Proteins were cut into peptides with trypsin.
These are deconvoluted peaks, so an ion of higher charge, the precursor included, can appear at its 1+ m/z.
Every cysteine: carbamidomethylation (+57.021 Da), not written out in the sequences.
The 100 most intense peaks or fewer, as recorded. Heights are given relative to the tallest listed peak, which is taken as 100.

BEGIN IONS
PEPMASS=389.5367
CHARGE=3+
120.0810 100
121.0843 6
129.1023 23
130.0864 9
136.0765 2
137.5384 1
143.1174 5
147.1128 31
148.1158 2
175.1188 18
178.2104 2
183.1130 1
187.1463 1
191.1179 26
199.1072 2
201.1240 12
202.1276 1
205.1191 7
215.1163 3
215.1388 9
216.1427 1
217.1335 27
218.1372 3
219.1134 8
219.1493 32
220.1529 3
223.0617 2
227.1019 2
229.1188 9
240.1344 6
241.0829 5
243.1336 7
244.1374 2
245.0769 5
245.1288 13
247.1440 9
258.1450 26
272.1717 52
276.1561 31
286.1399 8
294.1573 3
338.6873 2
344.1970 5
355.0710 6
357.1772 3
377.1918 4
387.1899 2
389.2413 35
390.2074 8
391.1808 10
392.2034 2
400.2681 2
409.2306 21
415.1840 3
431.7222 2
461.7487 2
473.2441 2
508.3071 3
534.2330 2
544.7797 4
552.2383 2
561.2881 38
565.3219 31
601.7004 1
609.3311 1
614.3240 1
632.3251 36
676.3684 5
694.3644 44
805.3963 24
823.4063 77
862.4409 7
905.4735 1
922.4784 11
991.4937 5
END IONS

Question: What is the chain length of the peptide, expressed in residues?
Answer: It contains 10 residues.

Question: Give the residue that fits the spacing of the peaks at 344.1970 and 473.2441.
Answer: A gap of 129.0471 fits glutamate (E), residue mass 129.0426.

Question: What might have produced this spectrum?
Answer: PFVEEGVHPR
ID confidence: 90%

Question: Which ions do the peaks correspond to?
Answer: 120.08 [imm(F)], 823.41 [y7], 272.17 [y2], 694.36 [y6], 219.15 [int. FV-CO], 565.32 [y5], 217.13 [a2], 805.40 [y7-H2O], 409.23 [y3], 175.12 [y1], 245.13 [b2], 201.12 [int. VE-CO], 922.48 [y8], 247.14 [int. FV], 229.12 [int. VE], 286.14 [int. EGV], 205.12 [y3^2], 121.08 [imm(F) isotope], 344.20 [b3], 220.15 [int. FV-CO isotope], 294.16 [int. GVH], 218.14 [a2 isotope], 415.18 [int. VEEG], 392.20 [y3-NH3], 473.24 [b4], 202.13 [int. VE-CO isotope]

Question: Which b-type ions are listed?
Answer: b2, b3 and b4.

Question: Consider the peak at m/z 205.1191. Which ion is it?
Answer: m/z 205.1191 corresponds to y3^2, i.e. the last 3 residues (HPR), charge 2+.